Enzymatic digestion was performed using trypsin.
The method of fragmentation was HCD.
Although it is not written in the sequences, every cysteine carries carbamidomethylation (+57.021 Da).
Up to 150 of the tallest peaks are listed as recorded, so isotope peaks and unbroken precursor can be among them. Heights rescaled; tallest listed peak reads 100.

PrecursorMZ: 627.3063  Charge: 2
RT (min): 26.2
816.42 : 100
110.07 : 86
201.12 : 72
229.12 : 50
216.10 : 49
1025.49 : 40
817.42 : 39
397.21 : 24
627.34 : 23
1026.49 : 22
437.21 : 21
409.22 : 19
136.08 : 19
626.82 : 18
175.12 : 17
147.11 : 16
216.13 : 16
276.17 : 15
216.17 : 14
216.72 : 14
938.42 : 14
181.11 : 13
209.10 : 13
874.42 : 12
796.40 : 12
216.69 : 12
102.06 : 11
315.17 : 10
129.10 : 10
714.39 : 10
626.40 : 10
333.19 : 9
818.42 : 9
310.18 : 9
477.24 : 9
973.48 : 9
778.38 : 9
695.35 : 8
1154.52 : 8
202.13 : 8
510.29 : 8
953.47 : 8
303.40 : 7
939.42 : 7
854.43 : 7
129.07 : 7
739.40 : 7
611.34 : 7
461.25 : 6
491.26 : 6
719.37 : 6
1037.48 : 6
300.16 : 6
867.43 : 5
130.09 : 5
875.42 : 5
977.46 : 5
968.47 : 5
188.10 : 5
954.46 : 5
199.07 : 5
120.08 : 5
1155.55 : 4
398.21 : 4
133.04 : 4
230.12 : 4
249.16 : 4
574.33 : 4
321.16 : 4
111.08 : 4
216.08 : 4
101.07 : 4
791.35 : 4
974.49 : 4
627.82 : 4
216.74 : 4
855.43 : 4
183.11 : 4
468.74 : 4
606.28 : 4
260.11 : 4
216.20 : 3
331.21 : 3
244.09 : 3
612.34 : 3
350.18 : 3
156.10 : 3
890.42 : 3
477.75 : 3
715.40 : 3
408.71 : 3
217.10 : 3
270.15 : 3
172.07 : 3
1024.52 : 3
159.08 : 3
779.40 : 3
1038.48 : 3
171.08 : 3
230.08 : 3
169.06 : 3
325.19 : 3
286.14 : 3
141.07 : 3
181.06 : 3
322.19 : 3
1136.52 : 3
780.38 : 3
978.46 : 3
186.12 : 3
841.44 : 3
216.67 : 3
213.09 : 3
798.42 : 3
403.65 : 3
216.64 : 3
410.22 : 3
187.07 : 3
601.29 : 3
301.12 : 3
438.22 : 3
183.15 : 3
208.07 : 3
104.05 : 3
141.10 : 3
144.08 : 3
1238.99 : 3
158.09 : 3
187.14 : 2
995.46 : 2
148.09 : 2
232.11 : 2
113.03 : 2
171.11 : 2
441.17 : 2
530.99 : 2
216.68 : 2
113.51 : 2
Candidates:
#1 VEGNDQTISYK	near certain, 99%
Chemical formula: C53H84N14O21 | Monoisotopic mass: 1252.5935 Da | Share of listed intensity explained: 28%
Assignments: Q immonium 101.07, E immonium 102.06, y1-H2O+ 129.10, y1-NH3+ 130.09, Y immonium 136.08, y1+ 147.11, a2+ 201.12, a2+ 13C 202.13, b2+ 229.12, b2+ 13C 230.12, b3+ 286.14, int EGN 301.12, y2+ 310.18, y3+ 397.21, y3+ 13C 398.21, y4+ 510.29, y5+ 611.34, y5+ 13C 612.34, y6+ 739.40, y7+ 854.43, y7+ 13C 855.43, y8+ 968.47, y9+ 1025.49, y9+ 13C 1026.49, y10-H2O+ 1136.52, y10+ 1154.52